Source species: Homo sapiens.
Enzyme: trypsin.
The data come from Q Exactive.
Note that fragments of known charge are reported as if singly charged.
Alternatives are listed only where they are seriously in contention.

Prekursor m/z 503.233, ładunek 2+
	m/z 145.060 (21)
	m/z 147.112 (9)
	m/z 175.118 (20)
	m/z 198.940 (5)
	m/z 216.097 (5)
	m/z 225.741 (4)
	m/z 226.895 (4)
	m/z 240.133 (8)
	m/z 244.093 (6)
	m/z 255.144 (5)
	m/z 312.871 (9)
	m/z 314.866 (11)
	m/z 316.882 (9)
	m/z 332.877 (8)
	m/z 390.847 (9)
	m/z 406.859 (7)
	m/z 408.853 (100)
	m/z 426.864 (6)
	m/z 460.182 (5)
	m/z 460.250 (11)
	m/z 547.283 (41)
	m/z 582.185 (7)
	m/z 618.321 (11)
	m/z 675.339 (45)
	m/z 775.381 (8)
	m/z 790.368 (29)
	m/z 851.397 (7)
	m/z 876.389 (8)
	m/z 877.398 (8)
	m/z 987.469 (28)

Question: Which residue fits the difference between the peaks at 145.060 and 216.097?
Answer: It works out to 71.037, which fits alanine (A) (residue mass 71.037).

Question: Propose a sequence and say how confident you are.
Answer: SGADGASTSPR (99%)

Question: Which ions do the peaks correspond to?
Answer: 145.06 (b2); 175.12 (y1); 216.10 (b3); 244.09 (int. GAD); 255.14 (y2-NH3); 460.25 (y4); 547.28 (y5); 618.32 (y6); 675.34 (y7); 790.37 (y8)

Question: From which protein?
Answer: Transcriptional adapter 3 (TADA3, O75528), residues 290 to 300.

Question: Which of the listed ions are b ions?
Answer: b2 and b3.